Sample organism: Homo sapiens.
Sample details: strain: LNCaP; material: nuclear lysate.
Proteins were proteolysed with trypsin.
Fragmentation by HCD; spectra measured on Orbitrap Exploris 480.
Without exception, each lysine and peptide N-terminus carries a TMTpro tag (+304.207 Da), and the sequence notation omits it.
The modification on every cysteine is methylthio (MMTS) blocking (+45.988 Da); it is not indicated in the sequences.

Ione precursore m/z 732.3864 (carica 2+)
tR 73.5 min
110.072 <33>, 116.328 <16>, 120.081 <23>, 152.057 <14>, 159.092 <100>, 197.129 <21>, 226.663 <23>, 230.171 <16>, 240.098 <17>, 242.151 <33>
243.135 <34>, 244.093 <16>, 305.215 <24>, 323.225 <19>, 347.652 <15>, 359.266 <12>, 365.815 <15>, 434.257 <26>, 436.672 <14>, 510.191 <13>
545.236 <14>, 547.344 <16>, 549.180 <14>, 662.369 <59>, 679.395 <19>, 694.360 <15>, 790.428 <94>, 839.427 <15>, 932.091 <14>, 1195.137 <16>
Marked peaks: 434.257 is b1 | 547.344 is b2 | 662.369 is b3 | 790.428 is b4 | 242.151 is y2-H2O | 243.135 is y2-NH3 | 244.093 is internal DQ | 159.092 is immonium W | 305.215 is cleaved tag
Best match: ELDQWVEQL [high]
Molecular formula: C60[13C]7H103N13[15N]2O21
Monoisotopic mass: 1462.7628 Da
Precursor mass error: -3.1 ppm
Species: Homo sapiens
Cleavage: one end was not made by the enzyme
Order not shown by the fragments: W5-L9